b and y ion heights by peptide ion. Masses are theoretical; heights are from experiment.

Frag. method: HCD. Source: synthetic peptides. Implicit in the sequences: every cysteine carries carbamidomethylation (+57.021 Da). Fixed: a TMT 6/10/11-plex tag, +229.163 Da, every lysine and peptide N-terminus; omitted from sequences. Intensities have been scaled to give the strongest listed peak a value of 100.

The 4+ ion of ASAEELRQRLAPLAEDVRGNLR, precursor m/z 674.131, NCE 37
[
175.119;7 <y(1)>
301.207;2 <b(1)>
357.722;100 <y(6)²⁺>
415.236;4 <y(7)²⁺>
459.276;4 <b(3)>
493.777;1 <b(7)²⁺>
569.992;1 <y(15)³⁺>
588.319;4 <b(4)>
620.344;1 <y(11)²⁺>
635.857;2 <b(9)²⁺>
655.862;1 <y(12)²⁺>
659.720;6 <y(17)³⁺>
660.695;3 <b(16)³⁺>
702.735;1 <y(18)³⁺>
712.404;2 <y(13)²⁺>
714.437;1 <y(6)>
717.362;7 <b(5)>
798.438;1 <y(21)³⁺>
830.446;1 <b(6)>
840.468;4 <b(21)³⁺>
933.026;2 <b(15)²⁺>
990.539;15 <b(16)²⁺>
]

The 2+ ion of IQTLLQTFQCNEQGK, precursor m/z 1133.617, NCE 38
[
343.254;100 <b(1)>
376.276;39 <y(1)>
433.297;76 <y(2)>
471.313;86 <b(2)>
561.356;47 <y(3)>
572.361;96 <b(3)>
685.445;89 <b(4)>
690.398;21 <y(4)>
798.529;58 <b(5)>
804.441;21 <y(5)>
926.587;35 <b(6)>
964.472;28 <y(6)>
1027.635;14 <b(7)>
1092.531;18 <y(7)>
1174.703;5 <b(8)>
1239.599;16 <y(8)>
1302.762;6 <b(9)>
1340.647;17 <y(9)>
1462.793;1 <b(10)>
1468.705;10 <y(10)>
1581.789;7 <y(11)>
1694.873;2 <y(12)>
1705.878;1 <b(12)>
1795.921;1 <y(13)>
]

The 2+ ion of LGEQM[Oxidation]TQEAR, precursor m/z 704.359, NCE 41
[
175.119;75 <y(1)>
246.156;100 <y(2)>
343.254;41 <b(1)>
375.199;5 <y(3)>
400.276;19 <b(2)>
503.257;33 <y(4)>
529.318;48 <b(3)>
604.305;16 <y(5)>
657.377;36 <b(4)>
804.412;2 <b(5)>
]

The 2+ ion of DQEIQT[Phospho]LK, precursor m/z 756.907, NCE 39
[
345.197;67 <b(1)>
376.276;86 <y(1)>
473.256;32 <b(2)>
489.360;64 <y(2)>
602.298;100 <b(3)>
715.382;58 <b(4)>
843.441;34 <b(5)>
1040.559;7 <y(6)>
]

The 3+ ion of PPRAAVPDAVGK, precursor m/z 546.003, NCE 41
[
266.686;2 <y(3)²⁺>
290.692;14 <b(3)²⁺>
326.211;5 <b(4)²⁺>
327.223;2 <b(1)>
361.729;23 <b(5)²⁺>
376.276;17 <y(1)>
408.245;6 <y(6)²⁺>
411.263;16 <b(6)²⁺>
433.297;92 <y(2)>
459.790;6 <b(7)²⁺>
517.303;100 <b(8)²⁺>
532.366;28 <y(3)>
552.822;17 <b(9)²⁺>
580.377;2 <b(3)>
602.356;5 <b(10)²⁺>
603.403;60 <y(4)>
630.867;3 <b(11)²⁺>
651.414;1 <b(4)>
655.393;4 <y(11)²⁺>
718.430;19 <y(5)>
722.451;8 <b(5)>
815.482;33 <y(6)>
821.519;10 <b(6)>
914.551;1 <y(7)>
985.588;2 <y(8)>
1033.599;14 <b(8)>
1056.625;1 <y(9)>
1104.636;5 <b(9)>
1203.705;1 <b(10)>
]

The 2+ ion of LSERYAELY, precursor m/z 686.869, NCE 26
[
182.081;11 <y(1)>
295.165;14 <y(2)>
343.254;15 <b(1)>
358.219;11 <b(4)²⁺>
430.286;4 <b(2)>
439.750;5 <b(5)²⁺>
475.269;9 <b(6)²⁺>
539.790;92 <b(7)²⁺>
559.329;13 <b(3)>
596.332;100 <b(8)²⁺>
715.430;3 <b(4)>
814.409;15 <y(6)>
943.452;2 <y(7)>
1030.484;24 <y(8)>
1078.573;10 <b(7)>
1191.657;4 <b(8)>
]

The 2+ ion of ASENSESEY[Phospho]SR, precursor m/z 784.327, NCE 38
[
175.119;100 <y(1)>
262.151;24 <y(2)>
301.207;90 <b(1)>
388.239;44 <b(2)>
505.181;37 <y(3)>
517.282;50 <b(3)>
631.325;47 <b(4)>
634.223;17 <y(4)>
718.357;32 <b(5)>
721.255;79 <y(5)>
847.399;83 <b(6)>
934.432;34 <b(7)>
937.330;23 <y(7)>
1051.373;36 <y(8)>
1063.474;62 <b(8)>
1267.447;53 <y(10)>
1306.504;22 <b(9)>
]

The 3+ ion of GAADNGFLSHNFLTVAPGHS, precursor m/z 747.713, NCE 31
[
120.081;14 <imm(F)>
243.109;33 <y(2)>
287.192;2 <b(1)>
300.130;9 <y(3)>
358.229;2 <b(2)>
397.183;100 <y(4)>
429.266;3 <b(3)>
468.220;25 <y(5)>
544.293;16 <b(4)>
567.289;4 <y(6)>
590.299;6 <y(11)²⁺>
600.304;13 <b(10)²⁺>
633.815;3 <y(12)²⁺>
657.325;49 <b(11)²⁺>
658.336;8 <b(5)>
668.336;7 <y(7)>
715.357;19 <b(6)>
730.860;46 <b(12)²⁺>
781.420;6 <y(8)>
787.402;30 <b(13)²⁺>
837.925;14 <b(14)²⁺>
862.426;16 <b(7)>
887.460;9 <b(15)²⁺>
922.978;23 <b(16)²⁺>
928.489;3 <y(9)>
975.510;10 <b(8)>
1000.015;3 <b(18)²⁺>
1042.532;5 <y(10)>
1062.542;11 <b(9)>
1199.601;1 <b(10)>
1266.623;1 <y(12)>
]

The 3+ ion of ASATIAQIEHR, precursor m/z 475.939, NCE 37
[
156.593;2 <y(2)²⁺>
175.119;24 <y(1)>
277.656;2 <y(4)²⁺>
301.207;5 <b(1)>
312.178;39 <y(2)>
377.204;2 <y(6)²⁺>
388.239;12 <b(2)>
441.220;21 <y(3)>
459.276;37 <b(3)>
554.305;32 <y(4)>
560.324;100 <b(4)>
673.408;25 <b(5)>
682.363;22 <y(5)>
744.445;11 <b(6)>
753.400;29 <y(6)>
866.484;2 <y(7)>
872.504;4 <b(7)>
]

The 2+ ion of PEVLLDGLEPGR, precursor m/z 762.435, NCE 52
[
175.119;80 <y(1)>
232.140;7 <y(2)>
327.223;2 <b(1)>
329.193;100 <y(3)>
456.266;87 <b(2)>
458.236;2 <y(4)>
555.334;39 <b(3)>
571.320;1 <y(5)>
628.341;21 <y(6)>
668.418;19 <b(4)>
743.368;1 <y(7)>
781.502;2 <b(5)>
896.529;5 <b(6)>
953.551;2 <b(7)>
]